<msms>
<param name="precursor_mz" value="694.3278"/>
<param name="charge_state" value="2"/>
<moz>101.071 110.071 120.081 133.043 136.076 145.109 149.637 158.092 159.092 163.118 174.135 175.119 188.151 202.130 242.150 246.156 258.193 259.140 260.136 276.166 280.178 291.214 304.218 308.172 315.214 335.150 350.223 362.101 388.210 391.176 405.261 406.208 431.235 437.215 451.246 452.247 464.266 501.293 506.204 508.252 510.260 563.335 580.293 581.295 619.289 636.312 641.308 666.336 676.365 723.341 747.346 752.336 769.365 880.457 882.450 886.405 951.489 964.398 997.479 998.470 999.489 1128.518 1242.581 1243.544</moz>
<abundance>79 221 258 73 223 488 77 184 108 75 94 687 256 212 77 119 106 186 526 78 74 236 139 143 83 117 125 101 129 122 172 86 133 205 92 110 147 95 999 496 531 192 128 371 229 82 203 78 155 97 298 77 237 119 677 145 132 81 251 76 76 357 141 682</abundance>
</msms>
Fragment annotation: y1 +R 175.119; y2 +T 276.166; y5 +MSF 641.308; y6 +Q 769.365; y7 +L 882.450; y8 +D 997.479; y9 +M 1128.518; b1 +(+144.10)-D 260.136; b2 +M 391.176; b3 +D 506.204; b4 +L 619.289; b5 +Q 747.346; y1-NH3 158.092; y2-NH3 259.140; y3-NH3 406.208; y6-NH3 752.336; internal LQ 242.150; imm Q 101.071; imm F 120.081; cleaved tag 145.109
Best candidate: (+144.10)-DMDLQMSFTR
Confidence in the match: firm, 99%
Elemental formula: C55[13C]3H94N15[15N]O19S2
Calculated monoisotopic mass: 1386.6394 Da
Error: +1.2 ppm
Bond coverage: 7 of 9
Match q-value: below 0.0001
From protein: Maestro heat-like repeat-containing protein family member 2B (Mroh2b, Q7M6Y6)
Precursor neutral mass: 1386.641 Da
Residues whose order the peaks leave open: M6-F8

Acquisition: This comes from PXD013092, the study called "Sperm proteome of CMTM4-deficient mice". Organism: Mus musculus. Recorded for this sample: material: sperm; itraq mix: Cmtm4 knockout and wild type. Proteins were cut into peptides with trypsin. Data were collected on Q Exactive.